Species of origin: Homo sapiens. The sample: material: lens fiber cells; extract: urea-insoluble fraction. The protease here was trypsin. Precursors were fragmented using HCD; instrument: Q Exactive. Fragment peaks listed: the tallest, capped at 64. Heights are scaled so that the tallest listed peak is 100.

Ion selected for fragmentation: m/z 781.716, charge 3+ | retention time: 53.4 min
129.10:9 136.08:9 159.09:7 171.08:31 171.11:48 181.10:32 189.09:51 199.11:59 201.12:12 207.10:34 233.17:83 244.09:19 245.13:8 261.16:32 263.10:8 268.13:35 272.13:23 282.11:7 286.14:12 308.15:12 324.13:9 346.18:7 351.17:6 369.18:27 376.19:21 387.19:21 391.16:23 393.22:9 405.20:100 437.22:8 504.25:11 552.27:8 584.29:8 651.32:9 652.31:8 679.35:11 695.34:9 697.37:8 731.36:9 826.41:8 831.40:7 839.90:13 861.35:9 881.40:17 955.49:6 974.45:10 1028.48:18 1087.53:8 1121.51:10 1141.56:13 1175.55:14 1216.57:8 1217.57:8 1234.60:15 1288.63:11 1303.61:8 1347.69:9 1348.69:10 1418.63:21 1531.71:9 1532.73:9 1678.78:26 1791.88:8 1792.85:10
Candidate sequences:
#1 LFDQFFGEHLLESDLFPTST [99%]
Modifications: none
Molecular formula: C110H155N23O34
Calculated monoisotopic mass: 2342.1107 Da
Protein: Alpha-crystallin B chain (CRYAB, P02511)
Protein positions: 23-42
Protein's organism: Homo sapiens
Neutral mass: 2342.126 Da
Peak identities: 405.20 [y4+]; 233.17 [a2+]; 199.11 [internal-PT]; 189.09 [y2-H2O+]; 171.11 [internal-PT-CO]; 268.13 [internal-PTS-H2O]; 207.10 [y2+]; 261.16 [b2+]; 181.10 [internal-PT-H2O]; 1678.78 [b14+]; 391.16 [internal-FDQ]; 387.19 [y4-H2O+]; 376.19 [b3+]; 244.09 [internal-DQ]; 1234.60 [b10+]; 839.90 [b14++]; 308.15 [y3+]; 286.14 [internal-PTS]; 504.25 [b4+]; 1348.69 [b11+ 13C]; 1121.51 [b9+]; 1347.69 [b11+]; 651.32 [b5+]; 324.13 [internal-GEH]; 552.27 [y5+]; 1791.88 [b15+]; 245.13 [internal-FP]; 263.10 [internal-FD]; 1217.57 [b10-NH3+]; 437.22 [internal-GEHL]; 346.18 [internal-FPT]